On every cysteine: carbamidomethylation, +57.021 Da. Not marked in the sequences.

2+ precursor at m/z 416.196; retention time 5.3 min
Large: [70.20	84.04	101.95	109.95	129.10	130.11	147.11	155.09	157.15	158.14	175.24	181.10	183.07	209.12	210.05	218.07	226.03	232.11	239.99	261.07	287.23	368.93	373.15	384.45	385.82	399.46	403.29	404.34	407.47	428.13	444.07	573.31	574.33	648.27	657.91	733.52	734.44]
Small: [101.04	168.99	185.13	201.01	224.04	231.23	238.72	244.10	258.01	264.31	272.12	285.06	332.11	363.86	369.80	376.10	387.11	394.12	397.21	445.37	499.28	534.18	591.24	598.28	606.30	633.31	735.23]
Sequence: QEQSDPK - fair
Neutral mass: 830.377 Da
Interpreted peaks: [(129.10, "y1-H2O"), (70.20, "Imm-P"), (147.11, "y1"), (407.47, "p-H2O 2+"), (574.33, "y5"), (239.99, "b2-H2O"), (244.10, "y2"), (258.01, "b2"), (101.04, "a1"), (224.04, "y4 2+")]

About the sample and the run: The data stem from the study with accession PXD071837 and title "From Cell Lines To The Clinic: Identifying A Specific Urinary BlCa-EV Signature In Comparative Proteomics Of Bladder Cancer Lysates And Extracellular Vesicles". This one is from Homo sapiens. The digestion used trypsin. MS/MS on Orbitrap Eclipse, fragmentation by HCD. Expect fragment mass errors of up to 0.5 m/z.